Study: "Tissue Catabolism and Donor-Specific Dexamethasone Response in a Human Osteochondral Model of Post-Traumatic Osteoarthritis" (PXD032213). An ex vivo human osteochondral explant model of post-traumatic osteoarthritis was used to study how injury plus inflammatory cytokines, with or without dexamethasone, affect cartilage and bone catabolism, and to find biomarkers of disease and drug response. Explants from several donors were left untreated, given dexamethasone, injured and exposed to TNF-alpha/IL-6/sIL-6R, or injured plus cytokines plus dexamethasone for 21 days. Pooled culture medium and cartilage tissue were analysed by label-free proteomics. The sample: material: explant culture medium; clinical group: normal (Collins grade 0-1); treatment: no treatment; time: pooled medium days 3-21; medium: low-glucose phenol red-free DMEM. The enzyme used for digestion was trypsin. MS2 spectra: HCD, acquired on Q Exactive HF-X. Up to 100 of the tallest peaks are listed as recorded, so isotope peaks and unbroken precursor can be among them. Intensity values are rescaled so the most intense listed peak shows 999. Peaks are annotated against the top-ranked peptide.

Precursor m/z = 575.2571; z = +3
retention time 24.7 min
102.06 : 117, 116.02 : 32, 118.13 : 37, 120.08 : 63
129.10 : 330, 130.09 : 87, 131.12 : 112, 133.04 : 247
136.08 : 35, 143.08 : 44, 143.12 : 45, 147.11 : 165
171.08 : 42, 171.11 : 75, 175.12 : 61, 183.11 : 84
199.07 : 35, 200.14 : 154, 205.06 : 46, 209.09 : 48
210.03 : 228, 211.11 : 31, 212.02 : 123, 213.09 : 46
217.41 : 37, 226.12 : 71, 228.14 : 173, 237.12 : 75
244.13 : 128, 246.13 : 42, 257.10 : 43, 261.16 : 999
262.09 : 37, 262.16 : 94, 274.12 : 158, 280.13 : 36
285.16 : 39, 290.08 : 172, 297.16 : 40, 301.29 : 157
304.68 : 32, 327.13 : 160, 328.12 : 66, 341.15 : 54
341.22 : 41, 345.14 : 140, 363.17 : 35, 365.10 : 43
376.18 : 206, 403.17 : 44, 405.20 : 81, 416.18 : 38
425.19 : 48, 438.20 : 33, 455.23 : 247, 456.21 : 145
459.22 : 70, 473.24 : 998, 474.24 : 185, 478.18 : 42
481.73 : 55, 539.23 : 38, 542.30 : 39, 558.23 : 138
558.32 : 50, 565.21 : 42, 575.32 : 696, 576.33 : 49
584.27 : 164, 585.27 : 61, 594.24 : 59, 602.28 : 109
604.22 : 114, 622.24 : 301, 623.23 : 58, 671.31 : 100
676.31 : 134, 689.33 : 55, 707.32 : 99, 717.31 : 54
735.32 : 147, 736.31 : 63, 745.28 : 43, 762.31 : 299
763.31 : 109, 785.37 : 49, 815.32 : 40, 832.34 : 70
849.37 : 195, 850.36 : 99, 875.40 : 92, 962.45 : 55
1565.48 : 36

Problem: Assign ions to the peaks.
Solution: y(1) at 147.11, y(2) at 261.16, y(3) at 376.18, y(4) at 473.24, y(4)(2+) at 237.12, y(5) at 602.28, y(6) at 762.31, y(7) at 875.40, y(7)(2+) at 438.20, b(2) at 274.12, b(4) at 478.18, b(5) at 565.21, b(6) at 622.24, b(7) at 735.32, b(8) at 849.37, b(9) at 962.45, y(1)-H2O at 129.10, y(1)-NH3 at 130.09, y(2)-NH3 at 244.13, y(4)-H2O at 455.23, y(4)-NH3 at 456.21, y(5)-H2O at 584.27, y(6)-NH3 at 745.28, b(6)-CH4SO at 558.23, b(6)-H2O at 604.22, b(7)-H2O at 717.31, b(8)-CH4SO at 785.37, b(8)-NH3 at 832.34, a(2) at 246.13, a(6) at 594.24, int(GL-CO) at 143.12, int(GL) at 171.11, int(LN-CO) at 200.14, int(M[Oxidation]G) at 205.06, int(PN[Deamidated]) at 213.09, int(LN) at 228.14, int(C[Carbamidomethyl]E-CO) at 262.09, int(GLN) at 285.16, int(C[Carbamidomethyl]E) at 290.08, int(PN[Deamidated]N) at 327.13, int(LNL) at 341.22, int(C[Carbamidomethyl]M[Oxidation]G) at 365.10, int(LC[Carbamidomethyl]E) at 403.17, imm. E at 102.06, imm. C(cam) at 133.04, y(2)+i at 262.16, y(4)+i at 474.24, y(5)-H2O+i at 585.27, y(6)+i at 763.31

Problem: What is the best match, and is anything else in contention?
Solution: LC[Carbamidomethyl]M[Oxidation]GSGLNLC[Carbamidomethyl]EPN[Deamidated]NK, 95%

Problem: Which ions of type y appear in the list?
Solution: y1, y2, y3, y4, y5, y6 and y7.

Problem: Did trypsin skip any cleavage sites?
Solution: There are none.

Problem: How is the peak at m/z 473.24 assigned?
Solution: It is y(4) at m/z 473.24: the last 4 residues (PNNK), charge 1+.